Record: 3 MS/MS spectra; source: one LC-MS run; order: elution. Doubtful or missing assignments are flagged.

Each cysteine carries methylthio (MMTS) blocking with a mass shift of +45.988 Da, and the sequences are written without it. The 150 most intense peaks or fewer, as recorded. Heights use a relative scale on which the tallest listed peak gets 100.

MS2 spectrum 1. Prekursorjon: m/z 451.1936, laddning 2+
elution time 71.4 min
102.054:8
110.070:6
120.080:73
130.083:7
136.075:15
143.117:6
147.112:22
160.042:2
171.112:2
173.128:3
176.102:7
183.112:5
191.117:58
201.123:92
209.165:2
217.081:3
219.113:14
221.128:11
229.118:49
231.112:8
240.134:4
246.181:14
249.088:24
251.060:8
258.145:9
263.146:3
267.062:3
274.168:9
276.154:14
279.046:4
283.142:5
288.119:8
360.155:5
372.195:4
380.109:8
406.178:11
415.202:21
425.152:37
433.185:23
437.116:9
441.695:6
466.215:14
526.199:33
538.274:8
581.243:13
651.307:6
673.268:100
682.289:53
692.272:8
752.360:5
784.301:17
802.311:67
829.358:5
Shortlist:
  VEFTCEK | 98%
Chemical formula: C38H60N8O13S2 | Theoretical neutral mass: 900.3721 Da | Backbone bonds with an ion: 6 of 6 | Measured neutral mass: 900.373 Da
Fragment annotation:
673.268 → y5
201.123 → a2
120.080 → Imm-F
802.311 → y6
229.118 → b2
425.152 → y3
526.199 → y4
147.112 → y1
784.301 → y6-H2O
276.154 → y2
258.145 → y2-H2O
102.054 → Imm-E
279.046 → internal-CE

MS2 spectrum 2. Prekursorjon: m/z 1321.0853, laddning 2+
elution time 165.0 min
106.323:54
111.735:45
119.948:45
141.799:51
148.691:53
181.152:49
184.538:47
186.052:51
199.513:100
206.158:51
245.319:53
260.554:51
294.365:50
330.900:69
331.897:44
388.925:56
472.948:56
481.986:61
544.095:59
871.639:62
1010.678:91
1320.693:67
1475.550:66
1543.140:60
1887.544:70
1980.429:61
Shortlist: unidentified
Measured neutral mass: 2640.156 Da

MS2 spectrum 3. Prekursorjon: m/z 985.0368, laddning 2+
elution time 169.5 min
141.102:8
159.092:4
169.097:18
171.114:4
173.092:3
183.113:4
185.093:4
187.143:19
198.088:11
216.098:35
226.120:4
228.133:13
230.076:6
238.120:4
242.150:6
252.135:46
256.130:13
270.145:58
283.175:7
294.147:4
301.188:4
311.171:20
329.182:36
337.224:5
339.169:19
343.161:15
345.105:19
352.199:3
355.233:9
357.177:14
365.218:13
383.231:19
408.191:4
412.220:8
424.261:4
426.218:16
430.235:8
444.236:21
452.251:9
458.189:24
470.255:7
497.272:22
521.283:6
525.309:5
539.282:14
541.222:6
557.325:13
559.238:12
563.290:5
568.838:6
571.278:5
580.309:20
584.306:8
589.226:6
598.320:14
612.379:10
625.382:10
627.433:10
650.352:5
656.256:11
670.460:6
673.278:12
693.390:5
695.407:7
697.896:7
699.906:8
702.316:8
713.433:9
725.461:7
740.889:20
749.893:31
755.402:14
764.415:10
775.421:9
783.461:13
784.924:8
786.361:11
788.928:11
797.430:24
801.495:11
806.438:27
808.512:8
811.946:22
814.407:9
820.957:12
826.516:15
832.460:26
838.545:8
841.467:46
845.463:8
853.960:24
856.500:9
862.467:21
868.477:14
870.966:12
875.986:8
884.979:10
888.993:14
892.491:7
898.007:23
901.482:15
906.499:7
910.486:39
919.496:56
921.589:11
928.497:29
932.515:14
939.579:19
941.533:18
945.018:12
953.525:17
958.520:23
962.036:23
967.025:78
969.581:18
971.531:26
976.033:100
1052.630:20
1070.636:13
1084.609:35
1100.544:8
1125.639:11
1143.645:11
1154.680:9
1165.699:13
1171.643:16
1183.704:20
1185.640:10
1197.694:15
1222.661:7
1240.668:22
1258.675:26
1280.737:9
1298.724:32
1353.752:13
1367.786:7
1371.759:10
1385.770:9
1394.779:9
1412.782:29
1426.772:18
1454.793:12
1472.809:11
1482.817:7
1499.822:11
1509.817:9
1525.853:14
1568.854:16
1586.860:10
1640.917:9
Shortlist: unknown
Measured neutral mass: 1968.059 Da

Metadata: The sample was sourced from Heligmosomoides polygyrus bakeri. Conditions of this sample: material: excretory-secretory products; time: L4 stage (6 days post infection). The proteins had been digested by trypsin. MS used: LTQ Orbitrap Elite.